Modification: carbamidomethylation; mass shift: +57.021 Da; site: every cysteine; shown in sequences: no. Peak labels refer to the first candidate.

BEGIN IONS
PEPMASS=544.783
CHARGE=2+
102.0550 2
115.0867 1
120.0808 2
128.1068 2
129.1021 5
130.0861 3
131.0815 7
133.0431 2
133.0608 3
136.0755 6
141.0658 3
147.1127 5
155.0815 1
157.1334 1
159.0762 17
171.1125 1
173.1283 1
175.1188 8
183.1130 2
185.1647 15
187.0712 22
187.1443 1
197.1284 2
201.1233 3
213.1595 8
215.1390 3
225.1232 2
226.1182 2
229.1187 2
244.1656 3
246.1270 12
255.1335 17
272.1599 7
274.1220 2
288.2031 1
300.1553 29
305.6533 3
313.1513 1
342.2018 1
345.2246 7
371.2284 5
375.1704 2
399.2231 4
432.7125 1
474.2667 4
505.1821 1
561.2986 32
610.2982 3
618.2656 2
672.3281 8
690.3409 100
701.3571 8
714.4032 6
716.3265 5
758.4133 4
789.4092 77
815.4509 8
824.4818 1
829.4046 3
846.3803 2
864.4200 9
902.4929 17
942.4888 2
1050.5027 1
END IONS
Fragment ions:
102.0550  E immonium
159.0762  a2
171.1125  GL internal
175.1188  y1
185.1647  LV-CO internal
187.0712  b2
201.1233  VE-CO internal
213.1595  LV internal
229.1187  VE internal
272.1599  a3
288.2031  y2
300.1553  b3
342.2018  LVE internal
345.2246  y3
371.2284  a4
399.2231  b4
474.2667  y4
561.2986  y5
672.3281  y6-H2O
690.3409  y6
789.4092  y7
902.4929  y8
Candidate: N[Deamidated]ALVESEGLR
Confidence: very high
Modified residues: deamidation on N1 | Explained intensity: 71% | Backbone bonds with an ion: 8 of 9 | Observed mass: 1087.551 Da

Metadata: The sample analysed here came from Nicotiana benthamiana. The sample: material: leaf nuclear fractions and isolated Cajal bodies; extract: fluorescence-activated sorted nuclei and particles, crosslink reversed; method: label-free, Orbitrap Exploris 480, top20 HCD; pooled peak list. Proteins were subjected to digestion with trypsin. The software merged each recognised isotope cluster into one peak at charge 1.